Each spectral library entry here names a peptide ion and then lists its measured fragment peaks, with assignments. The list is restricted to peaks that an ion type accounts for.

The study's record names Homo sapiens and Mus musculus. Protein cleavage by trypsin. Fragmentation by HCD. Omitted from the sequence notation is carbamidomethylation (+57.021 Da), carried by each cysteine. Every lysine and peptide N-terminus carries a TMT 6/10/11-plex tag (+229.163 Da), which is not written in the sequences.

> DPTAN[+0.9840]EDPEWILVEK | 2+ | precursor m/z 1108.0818
* productMz=159.091 | i=0.207 | ion=immonium W
* productMz=227.103 | i=0.129 | ion=int PE
* productMz=230.169 | i=0.686 | ion=whole tag
* productMz=345.196 | i=1.000 | ion=b(1)
* productMz=376.274 | i=0.524 | ion=y(1)
* productMz=413.182 | i=0.134 | ion=int PEW
* productMz=505.318 | i=0.285 | ion=y(2)
* productMz=543.296 | i=0.122 | ion=b(3)
* productMz=604.386 | i=0.227 | ion=y(3)
* productMz=629.242 | i=0.149 | ion=int PTAN[+0.9840]ED
* productMz=717.471 | i=0.320 | ion=y(4)
* productMz=729.358 | i=0.360 | ion=b(5)
* productMz=830.549 | i=0.128 | ion=y(5)
* productMz=973.427 | i=0.876 | ion=b(7)
* productMz=1016.622 | i=0.154 | ion=y(6)
* productMz=1199.522 | i=0.333 | ion=b(9)
* productMz=1242.725 | i=0.401 | ion=y(8)
* productMz=1498.672 | i=0.131 | ion=b(11)
ID confidence: 0.98

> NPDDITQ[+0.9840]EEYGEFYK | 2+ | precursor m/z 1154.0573
* productMz=136.075 | i=0.046 | ion=immonium Y
* productMz=213.086 | i=0.038 | ion=int PD
* productMz=230.170 | i=1.000 | ion=whole tag
* productMz=316.218 | i=0.375 | ion=a(1)
* productMz=328.113 | i=0.169 | ion=int PDD
* productMz=344.212 | i=0.810 | ion=b(1)
* productMz=376.275 | i=0.469 | ion=y(1)
* productMz=441.263 | i=0.042 | ion=b(2)
* productMz=539.338 | i=0.274 | ion=y(2)
* productMz=556.292 | i=0.299 | ion=b(3)
* productMz=654.287 | i=0.036 | ion=b(4)-NH3
* productMz=671.318 | i=0.707 | ion=b(4)
* productMz=686.405 | i=0.223 | ion=y(3)
* productMz=784.400 | i=0.135 | ion=b(5)
* productMz=815.441 | i=0.066 | ion=y(4)
* productMz=867.433 | i=0.043 | ion=b(6)-H2O
* productMz=872.472 | i=0.225 | ion=y(5)
* productMz=885.449 | i=0.064 | ion=b(6)
* productMz=1014.492 | i=0.101 | ion=b(7)
* productMz=1035.530 | i=0.197 | ion=y(6)
* productMz=1143.530 | i=0.072 | ion=b(8)
* productMz=1145.542 | i=0.079 | ion=precursor-NH3++
* productMz=1164.577 | i=0.062 | ion=y(7)
* productMz=1165.580 | i=0.085 | ion=y(7) 13C
* productMz=1272.578 | i=0.076 | ion=b(9)
* productMz=1273.575 | i=0.100 | ion=b(9) 13C
* productMz=1293.607 | i=0.041 | ion=y(8)
* productMz=1422.662 | i=0.040 | ion=y(9)
* productMz=1523.717 | i=0.042 | ion=y(10)
* productMz=1636.796 | i=0.046 | ion=y(11)
ID confidence: 0.99

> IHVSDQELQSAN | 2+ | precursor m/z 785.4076
* productMz=133.060 | i=0.210 | ion=y(1)
* productMz=198.086 | i=0.080 | ion=int QS-H2O
* productMz=204.097 | i=0.066 | ion=y(2)
* productMz=216.097 | i=0.061 | ion=int QS
* productMz=230.169 | i=0.165 | ion=whole tag
* productMz=237.134 | i=0.031 | ion=int HV
* productMz=242.149 | i=0.053 | ion=int LQ
* productMz=244.092 | i=0.037 | ion=int DQ
* productMz=258.107 | i=0.058 | ion=int QE
* productMz=291.131 | i=0.030 | ion=y(3)
* productMz=315.259 | i=0.062 | ion=a(1)
* productMz=331.126 | i=0.031 | ion=int SDQ
* productMz=343.253 | i=0.181 | ion=b(1)
* productMz=353.181 | i=0.031 | ion=int QEL-H2O
* productMz=371.191 | i=0.030 | ion=int QEL
* productMz=373.136 | i=0.042 | ion=int DQE
* productMz=401.177 | i=0.037 | ion=y(4)-H2O
* productMz=446.248 | i=0.041 | ion=b(6)-H2O++
* productMz=452.316 | i=0.048 | ion=a(2)
* productMz=455.252 | i=0.565 | ion=b(6)++
* productMz=460.165 | i=0.051 | ion=int SDQE
* productMz=480.312 | i=0.491 | ion=b(2)
* productMz=510.768 | i=0.090 | ion=b(7)-H2O++
* productMz=511.261 | i=0.115 | ion=b(7)-NH3++
* productMz=519.773 | i=1.000 | ion=b(7)++
* productMz=551.385 | i=0.059 | ion=a(3)
* productMz=576.316 | i=0.154 | ion=b(8)++
* productMz=579.380 | i=0.366 | ion=b(3)
* productMz=666.412 | i=0.138 | ion=b(4)
* productMz=781.439 | i=0.389 | ion=b(5)
* productMz=881.499 | i=0.046 | ion=a(6)
* productMz=909.496 | i=0.171 | ion=b(6)
* productMz=1010.543 | i=0.094 | ion=a(7)
* productMz=1038.538 | i=0.429 | ion=b(7)
* productMz=1123.629 | i=0.062 | ion=a(8)
* productMz=1151.621 | i=0.163 | ion=b(8)
ID confidence: 0.99

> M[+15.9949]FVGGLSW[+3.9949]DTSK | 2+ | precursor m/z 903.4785
* productMz=230.170 | i=0.507 | ion=whole tag
* productMz=376.275 | i=0.144 | ion=y(1)
* productMz=377.205 | i=0.090 | ion=b(1)
* productMz=460.275 | i=0.219 | ion=b(2)-CH4SO
* productMz=463.307 | i=0.138 | ion=y(2)
* productMz=496.277 | i=0.030 | ion=a(2)
* productMz=524.273 | i=0.053 | ion=b(2)
* productMz=546.344 | i=0.015 | ion=y(3)-H2O
* productMz=559.344 | i=0.152 | ion=b(3)-CH4SO
* productMz=564.355 | i=0.352 | ion=y(3)
* productMz=616.365 | i=0.069 | ion=b(4)-CH4SO
* productMz=623.342 | i=0.031 | ion=b(3)
* productMz=673.386 | i=0.121 | ion=b(5)-CH4SO
* productMz=679.381 | i=0.079 | ion=y(4)
* productMz=737.384 | i=0.018 | ion=b(5)
* productMz=786.469 | i=0.079 | ion=b(6)-CH4SO
* productMz=850.462 | i=0.021 | ion=b(6)
* productMz=852.429 | i=0.058 | ion=y(5)-NH3
* productMz=869.454 | i=0.071 | ion=y(5)
* productMz=871.478 | i=1.000 | ion=precursor-CH4SO++
* productMz=873.499 | i=0.041 | ion=b(7)-CH4SO
* productMz=956.486 | i=0.122 | ion=y(6)
* productMz=1063.571 | i=0.025 | ion=b(8)-CH4SO
* productMz=1069.569 | i=0.028 | ion=y(7)
* productMz=1126.590 | i=0.058 | ion=y(8)
* productMz=1165.605 | i=0.017 | ion=y(9)-H2O
* productMz=1178.599 | i=0.146 | ion=b(9)-CH4SO
* productMz=1183.611 | i=0.191 | ion=y(9)
* productMz=1279.645 | i=0.019 | ion=b(10)-CH4SO
* productMz=1282.679 | i=0.072 | ion=y(10)
* productMz=1366.684 | i=0.015 | ion=b(11)-CH4SO
* productMz=1429.740 | i=0.068 | ion=y(11)
ID confidence: 0.90